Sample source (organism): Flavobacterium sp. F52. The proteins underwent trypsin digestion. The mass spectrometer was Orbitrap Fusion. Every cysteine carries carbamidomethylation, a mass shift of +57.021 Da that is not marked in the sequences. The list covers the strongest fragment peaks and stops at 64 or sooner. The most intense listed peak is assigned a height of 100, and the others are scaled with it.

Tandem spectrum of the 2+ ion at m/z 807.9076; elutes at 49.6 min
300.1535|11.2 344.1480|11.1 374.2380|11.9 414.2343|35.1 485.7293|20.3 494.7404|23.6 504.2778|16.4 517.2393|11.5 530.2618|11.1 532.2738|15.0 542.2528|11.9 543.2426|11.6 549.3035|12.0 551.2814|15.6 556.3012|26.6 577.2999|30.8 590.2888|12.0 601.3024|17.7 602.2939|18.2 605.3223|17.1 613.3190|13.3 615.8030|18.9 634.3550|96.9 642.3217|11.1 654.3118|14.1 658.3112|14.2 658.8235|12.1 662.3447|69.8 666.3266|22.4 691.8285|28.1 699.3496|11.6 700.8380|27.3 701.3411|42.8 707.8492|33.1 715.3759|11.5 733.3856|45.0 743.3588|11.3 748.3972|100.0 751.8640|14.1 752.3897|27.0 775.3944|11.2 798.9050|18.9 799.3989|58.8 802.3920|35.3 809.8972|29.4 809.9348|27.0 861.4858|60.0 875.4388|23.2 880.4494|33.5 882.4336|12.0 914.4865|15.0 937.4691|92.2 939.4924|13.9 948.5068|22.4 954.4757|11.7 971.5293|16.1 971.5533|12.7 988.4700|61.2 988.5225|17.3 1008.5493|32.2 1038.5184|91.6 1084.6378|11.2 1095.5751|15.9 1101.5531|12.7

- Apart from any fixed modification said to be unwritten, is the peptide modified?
  None to report.

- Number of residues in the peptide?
  Number of residues: 16.

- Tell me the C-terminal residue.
  Lysine (K).

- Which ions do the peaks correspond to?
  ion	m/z
b4	414.2343
y5	504.2778
a5	549.3035
b5	577.2999
y12 2+	601.3024
y6	605.3223
y13 2+	658.3112
y7	662.3447
y14 2+	707.8492
y8-H2O	715.3759
y8	733.3856
precursor-H2O 2+	798.9050
precursor-NH3 2+	799.3989
y9	880.4494
b8	882.4336
y10	937.4691
y11	1038.5184

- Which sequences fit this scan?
  ISVNYTGFAGTSQAAK
Confidence: 0.99

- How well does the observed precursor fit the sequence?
  Expected m/z 807.9097; deviation -2.7 ppm.